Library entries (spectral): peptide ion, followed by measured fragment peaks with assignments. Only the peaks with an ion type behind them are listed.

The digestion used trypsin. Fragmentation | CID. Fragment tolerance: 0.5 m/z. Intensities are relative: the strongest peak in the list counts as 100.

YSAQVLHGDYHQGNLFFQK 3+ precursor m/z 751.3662
422.30	14% <y3>
560.12	34% <y9 2+>
569.33	18% <y4>
662.40	12% <b6>
668.27	47% <y17 3+>
796.15	69% <y13 2+>
799.47	13% <b7>
835.39	80% <y7-H2O>
836.45	19% <y7-H2O iso1>
842.38	13% <b15 2+>
852.69	100% <y14 2+>
902.21	59% <y15 2+>
971.46	84% <b9>
972.55	33% <b9 iso1>
981.54	48% <y8>
982.57	33% <y8 iso1>
989.73	21% <b17 2+>
1001.72	40% <y17 2+>
1045.32	23% <y18 2+>
1053.42	19% <b18 2+>
1134.61	17% <b10>
Match confidence: secure